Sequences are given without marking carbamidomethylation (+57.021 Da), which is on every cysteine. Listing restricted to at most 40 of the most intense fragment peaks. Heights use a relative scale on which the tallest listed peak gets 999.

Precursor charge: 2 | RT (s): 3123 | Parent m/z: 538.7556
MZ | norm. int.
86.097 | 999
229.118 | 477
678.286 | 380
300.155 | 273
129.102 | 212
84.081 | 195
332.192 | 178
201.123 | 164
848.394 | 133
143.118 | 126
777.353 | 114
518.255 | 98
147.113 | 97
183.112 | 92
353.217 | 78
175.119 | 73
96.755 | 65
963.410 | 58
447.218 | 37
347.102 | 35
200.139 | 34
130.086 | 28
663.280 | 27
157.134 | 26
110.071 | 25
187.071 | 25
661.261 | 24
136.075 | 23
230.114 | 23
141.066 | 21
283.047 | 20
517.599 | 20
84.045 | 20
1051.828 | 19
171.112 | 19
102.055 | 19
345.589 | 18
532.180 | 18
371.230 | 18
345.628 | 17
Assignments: 147.113 y1 | 332.192 y3 | 447.218 y4 | 518.255 y5 | 678.286 y6 | 777.353 y7 | 848.394 y8 | 963.410 y9 | 229.118 b2 | 300.155 b3 | 129.102 y1-H2O | 130.086 y1-NH3 | 661.261 y6-NH3 | 201.123 a2 | 143.118 int(AV-CO) | 171.112 int(AV) | 187.071 int(DA) | 347.102 int(CAD) | 84.045 immonium Q-NH3 | 84.081 immonium K-NH3 | 86.097 immonium L/I
Call: IDAVCADGQK (secure, 99%)
Precursor error: -0.2 ppm
Matched intensity: 85%
Neutral mass: 1075.497 Da
Residues whose order the peaks leave open: G8-Q9

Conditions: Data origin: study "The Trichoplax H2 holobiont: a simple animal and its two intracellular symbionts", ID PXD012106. The biological material was derived from Trichoplax sp. H2. Sample details: material: whole animals. The protease here was trypsin. Fragmentation: HCD; instrument: Q Exactive.